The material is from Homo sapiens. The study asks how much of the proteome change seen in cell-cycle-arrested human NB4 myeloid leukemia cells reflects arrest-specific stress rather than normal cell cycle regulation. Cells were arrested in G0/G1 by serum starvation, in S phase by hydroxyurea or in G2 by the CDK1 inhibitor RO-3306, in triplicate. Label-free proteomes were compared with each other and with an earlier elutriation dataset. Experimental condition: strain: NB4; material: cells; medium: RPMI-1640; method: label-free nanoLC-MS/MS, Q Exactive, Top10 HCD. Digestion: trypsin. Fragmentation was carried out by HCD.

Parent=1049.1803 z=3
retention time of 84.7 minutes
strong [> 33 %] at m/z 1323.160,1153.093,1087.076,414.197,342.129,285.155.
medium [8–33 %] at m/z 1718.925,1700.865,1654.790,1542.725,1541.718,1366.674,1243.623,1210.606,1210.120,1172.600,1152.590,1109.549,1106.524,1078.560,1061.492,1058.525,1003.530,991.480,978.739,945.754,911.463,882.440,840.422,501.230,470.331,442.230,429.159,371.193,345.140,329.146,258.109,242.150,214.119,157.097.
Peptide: [Carbamyl]-LQESPEDMPAGQTPHTVILFAHNDLVDK [90%]
PTMs: carbamylation on the N-terminus
Precursor mass error: +0.1 ppm
Bonds covered: 11 of 27
Observed mass: 3144.519 Da
Labelled peaks:
840.422 → y7+
911.463 → y8+
1058.525 → y9+
1718.925 → y15+
1087.076 → y20++
1152.590 → y21++
1210.120 → y22++
1323.160 → y24++
1366.674 → y25++
157.097 → b1+
285.155 → b2+
414.197 → b3+
501.230 → b4+
1078.560 → y20-NH3++
258.109 → internal QE
342.129 → internal PED
345.140 → internal QES
429.159 → internal SPED
442.230 → internal NDLV
1153.093 → y21++ isotope